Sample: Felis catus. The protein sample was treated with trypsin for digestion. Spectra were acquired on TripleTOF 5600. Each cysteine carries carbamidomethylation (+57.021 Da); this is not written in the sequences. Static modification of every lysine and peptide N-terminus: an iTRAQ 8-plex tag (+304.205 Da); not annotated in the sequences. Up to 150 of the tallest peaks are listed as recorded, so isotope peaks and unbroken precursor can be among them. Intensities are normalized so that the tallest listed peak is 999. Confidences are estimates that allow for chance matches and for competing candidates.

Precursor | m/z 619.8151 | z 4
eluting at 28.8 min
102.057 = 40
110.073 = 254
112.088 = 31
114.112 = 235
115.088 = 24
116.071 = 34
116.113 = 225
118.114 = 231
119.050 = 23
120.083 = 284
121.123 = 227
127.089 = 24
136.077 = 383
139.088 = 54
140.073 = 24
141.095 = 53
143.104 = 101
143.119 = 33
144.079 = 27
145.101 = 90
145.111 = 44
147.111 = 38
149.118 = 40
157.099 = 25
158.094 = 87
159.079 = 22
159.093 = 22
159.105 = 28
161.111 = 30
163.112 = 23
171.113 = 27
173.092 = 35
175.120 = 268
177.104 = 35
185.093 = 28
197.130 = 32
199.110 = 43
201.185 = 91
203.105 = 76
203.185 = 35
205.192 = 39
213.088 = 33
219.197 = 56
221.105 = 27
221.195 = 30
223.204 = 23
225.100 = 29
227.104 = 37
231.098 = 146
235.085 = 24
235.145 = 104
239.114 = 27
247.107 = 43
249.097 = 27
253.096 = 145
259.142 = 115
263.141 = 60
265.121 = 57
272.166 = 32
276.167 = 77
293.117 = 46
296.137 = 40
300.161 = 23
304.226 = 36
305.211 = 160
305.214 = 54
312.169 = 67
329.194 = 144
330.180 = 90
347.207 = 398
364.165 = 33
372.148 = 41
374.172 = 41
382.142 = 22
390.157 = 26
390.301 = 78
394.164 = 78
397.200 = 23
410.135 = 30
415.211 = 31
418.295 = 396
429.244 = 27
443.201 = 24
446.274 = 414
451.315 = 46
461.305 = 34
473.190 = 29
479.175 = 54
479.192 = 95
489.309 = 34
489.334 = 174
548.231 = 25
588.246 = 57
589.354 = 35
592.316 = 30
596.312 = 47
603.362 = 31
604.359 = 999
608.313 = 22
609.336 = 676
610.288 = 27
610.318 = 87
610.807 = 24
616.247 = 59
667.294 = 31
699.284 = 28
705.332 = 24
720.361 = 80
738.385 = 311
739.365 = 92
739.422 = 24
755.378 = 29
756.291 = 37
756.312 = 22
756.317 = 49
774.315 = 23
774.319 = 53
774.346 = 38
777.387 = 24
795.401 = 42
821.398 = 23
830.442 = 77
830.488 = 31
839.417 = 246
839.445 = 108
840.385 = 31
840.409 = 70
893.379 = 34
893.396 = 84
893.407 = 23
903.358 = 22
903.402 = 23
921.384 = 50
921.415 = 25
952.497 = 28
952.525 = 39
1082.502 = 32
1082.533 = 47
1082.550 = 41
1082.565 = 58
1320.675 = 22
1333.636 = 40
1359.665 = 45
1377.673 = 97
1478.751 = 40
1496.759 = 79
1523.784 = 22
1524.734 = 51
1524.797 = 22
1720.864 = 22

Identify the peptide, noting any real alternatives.
1) IADPEHDHTGFLTEYVATR (almost certain, 99%)

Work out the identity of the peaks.
175.120 -> y1, 276.167 -> y2, 347.207 -> y3, 446.274 -> y4, 609.336 -> y5, 738.385 -> y6, 839.417 -> y7, 952.525 -> y8, 755.378 -> y13++, 418.295 -> b1, 489.334 -> b2, 604.359 -> b3, 830.442 -> b5, 1082.550 -> b7, 1320.675 -> b9, 1377.673 -> b10, 1524.734 -> b11, 158.094 -> y1-NH3, 259.142 -> y2-NH3, 329.194 -> y3-H2O, 330.180 -> y3-NH3, 429.244 -> y4-NH3, 592.316 -> y5-NH3, 720.361 -> y6-H2O, 1359.665 -> b10-H2O, 1720.864 -> b13-H2O, 390.301 -> a1, 143.119 -> int VA-CO, 171.113 -> int VA, 173.092 -> int AT, 185.093 -> int DP-CO, 199.110 -> int PE-CO, 203.105 -> int TE-CO, 213.088 -> int DP, 221.105 -> int HT-H2O, 225.100 -> int HD-CO, 227.104 -> int PE, 231.098 -> int TE, 235.145 -> int YV-CO, 239.114 -> int HT, 253.096 -> int HD, 263.141 -> int YV, 296.137 -> int HTG, 364.165 -> int PEH, 394.164 -> int TEY, 443.201 -> int HTGF, 479.192 -> int DPEH, 616.247 -> int PEHDH, 110.073 -> immonium H, 112.088 -> immonium R-NH3, 136.077 -> immonium Y, 305.214 -> whole tag, 114.112 -> reporter ion, 116.113 -> reporter ion, 118.114 -> reporter ion, 121.123 -> reporter ion

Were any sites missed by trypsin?
Zero missed sites.

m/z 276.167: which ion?
The signal at m/z 276.167 corresponds to y2, namely the last 2 residues (TR), charge 1+.

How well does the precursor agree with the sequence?
The deviation from the calculated m/z of 619.8157 is -1.0 ppm.